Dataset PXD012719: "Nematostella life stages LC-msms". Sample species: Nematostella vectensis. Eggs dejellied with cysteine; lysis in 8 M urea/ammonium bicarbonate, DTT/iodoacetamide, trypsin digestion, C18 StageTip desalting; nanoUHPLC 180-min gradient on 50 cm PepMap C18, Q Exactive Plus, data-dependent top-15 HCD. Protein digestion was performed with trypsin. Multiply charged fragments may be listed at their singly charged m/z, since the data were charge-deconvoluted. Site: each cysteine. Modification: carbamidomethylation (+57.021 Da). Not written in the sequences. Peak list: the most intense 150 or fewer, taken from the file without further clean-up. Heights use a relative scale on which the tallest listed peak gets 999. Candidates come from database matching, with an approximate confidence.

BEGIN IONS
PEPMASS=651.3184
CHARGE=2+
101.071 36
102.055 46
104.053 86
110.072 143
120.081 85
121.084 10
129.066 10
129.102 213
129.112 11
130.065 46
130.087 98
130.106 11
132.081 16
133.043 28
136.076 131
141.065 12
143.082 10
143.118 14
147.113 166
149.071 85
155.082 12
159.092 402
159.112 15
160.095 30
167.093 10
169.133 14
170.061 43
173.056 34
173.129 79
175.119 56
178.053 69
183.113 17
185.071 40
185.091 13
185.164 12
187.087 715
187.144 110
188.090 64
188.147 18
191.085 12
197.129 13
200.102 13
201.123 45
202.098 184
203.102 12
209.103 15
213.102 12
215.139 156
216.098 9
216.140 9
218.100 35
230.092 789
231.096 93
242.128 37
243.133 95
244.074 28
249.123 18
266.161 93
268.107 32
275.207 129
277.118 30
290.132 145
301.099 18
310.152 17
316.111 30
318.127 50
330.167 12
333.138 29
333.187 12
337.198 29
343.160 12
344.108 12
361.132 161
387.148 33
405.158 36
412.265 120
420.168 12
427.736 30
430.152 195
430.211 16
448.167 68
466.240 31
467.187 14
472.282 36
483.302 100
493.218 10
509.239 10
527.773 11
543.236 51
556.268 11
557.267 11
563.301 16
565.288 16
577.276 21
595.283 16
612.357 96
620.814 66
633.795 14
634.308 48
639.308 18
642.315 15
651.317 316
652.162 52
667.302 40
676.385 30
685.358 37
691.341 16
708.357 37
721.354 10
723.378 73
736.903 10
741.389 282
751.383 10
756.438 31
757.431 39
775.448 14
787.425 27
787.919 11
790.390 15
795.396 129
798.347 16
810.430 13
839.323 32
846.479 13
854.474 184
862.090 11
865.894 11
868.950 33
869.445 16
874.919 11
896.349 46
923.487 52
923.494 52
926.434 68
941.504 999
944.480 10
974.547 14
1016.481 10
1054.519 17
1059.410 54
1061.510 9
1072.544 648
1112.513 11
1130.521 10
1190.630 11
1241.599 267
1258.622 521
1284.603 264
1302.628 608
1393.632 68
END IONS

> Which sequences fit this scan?
[+43.0058]-WMSLEEAHKK
Conf.: 0.85
Other contenders: nothing close

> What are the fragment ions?
imm E	102.055
imm M	104.053
imm H	110.072
y1-H2O	129.102
y1-NH3	130.087
y1	147.113
imm W	159.092
imm W isotope	160.095
int. SL-CO	173.129
int. SL-H2O	183.113
int. SL	201.123
a1	202.098
a1 isotope	203.102
int. AH	209.103
int. LE-CO	215.139
int. LE-CO isotope	216.140
b1	230.092
b1 isotope	231.096
int. LE	243.133
int. HK	266.161
y2	275.207
int. SLE	330.167
a2	333.138
int. AHK	337.198
b2	361.132
y3	412.265
a3	420.168
y7++	427.736
b3-H2O	430.152
b3	448.167
int. EAHK	466.240
int. EEAH	467.187
y4	483.302
y9-H2O++	527.773
b4-H2O	543.236
p-H2O++	642.315
p++	651.317
y6-H2O	723.378
y6	741.389
y7	854.474
y8-H2O	923.494
y8	941.504
y9	1072.544

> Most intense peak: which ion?
At m/z 941.504: y8, corresponding to the last 8 residues (SLEEAHKK), charge 1+.

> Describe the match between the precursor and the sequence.
Since the calculated m/z is 651.3190, the error works out to -0.9 ppm.

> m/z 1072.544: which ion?
The peak at m/z 1072.544 is assigned to y9, which represents the last 9 residues (MSLEEAHKK), charge 1+.

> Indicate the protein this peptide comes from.
phosphoenolpyruvate carboxykinase (GTP) (NEMVEDRAFT_v1g166171, A7S417), residues 112 to 121; it is shared, with other genes numbering 1.